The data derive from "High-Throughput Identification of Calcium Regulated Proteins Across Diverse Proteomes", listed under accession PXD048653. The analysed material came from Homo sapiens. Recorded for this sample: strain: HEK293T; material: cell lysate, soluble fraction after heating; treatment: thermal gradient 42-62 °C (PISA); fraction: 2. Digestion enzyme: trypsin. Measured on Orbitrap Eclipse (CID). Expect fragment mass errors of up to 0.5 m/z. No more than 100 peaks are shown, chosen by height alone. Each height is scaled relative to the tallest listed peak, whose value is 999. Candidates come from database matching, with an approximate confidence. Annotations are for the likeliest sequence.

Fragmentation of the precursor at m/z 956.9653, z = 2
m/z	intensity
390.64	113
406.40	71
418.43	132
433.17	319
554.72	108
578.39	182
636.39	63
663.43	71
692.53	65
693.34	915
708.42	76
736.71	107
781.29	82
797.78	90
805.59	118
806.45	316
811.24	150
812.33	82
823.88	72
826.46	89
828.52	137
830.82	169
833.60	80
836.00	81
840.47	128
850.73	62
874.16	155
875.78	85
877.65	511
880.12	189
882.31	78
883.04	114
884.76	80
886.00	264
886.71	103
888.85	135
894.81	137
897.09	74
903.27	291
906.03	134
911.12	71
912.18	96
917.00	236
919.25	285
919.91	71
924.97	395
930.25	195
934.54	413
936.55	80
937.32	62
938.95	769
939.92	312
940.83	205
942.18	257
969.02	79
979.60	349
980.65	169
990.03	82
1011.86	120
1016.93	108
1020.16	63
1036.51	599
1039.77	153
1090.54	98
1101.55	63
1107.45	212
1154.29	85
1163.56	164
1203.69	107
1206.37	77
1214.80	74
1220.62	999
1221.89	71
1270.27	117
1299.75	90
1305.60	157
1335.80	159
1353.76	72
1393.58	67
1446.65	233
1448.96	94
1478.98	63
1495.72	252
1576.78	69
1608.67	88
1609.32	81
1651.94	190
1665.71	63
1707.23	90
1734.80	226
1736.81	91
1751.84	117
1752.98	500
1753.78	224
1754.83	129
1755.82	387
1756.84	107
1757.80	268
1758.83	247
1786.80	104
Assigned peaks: [(708.42, "y6"), (882.31, "y8 +SS"), (979.60, "y9 +P"), (1036.51, "y10 +G"), (1107.45, "y11 +A"), (1220.62, "y12 +L"), (1495.72, "y14 +C[+57.0215]D"), (418.43, "b1 +[+304.2071]-L"), (578.39, "b2 +C[+57.0215]"), (693.34, "b3 +D"), (806.45, "b4 +L"), (877.65, "b5 +A"), (934.54, "b6 +G"), (1651.94, "b13"), (1090.54, "y11-NH3"), (980.65, "y9 isotope")]
Plausible peptides:
- [+304.2071]-LC[+57.0215]DLAGPSSTESESR (0.99)
PTMs: a TMTpro tag on the N-terminus and carbamidomethylation on C2 | Molecular formula: C71[13C]7H130N20[15N]2O31S | Error: -0.4 ppm | Matched intensity: 31% | Bonds covered: 9 of 14 | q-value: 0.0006 | From protein: Brefeldin A-inhibited guanine nucleotide-exchange protein 3 (ARFGEF3, Q5TH69) | Species: Homo sapiens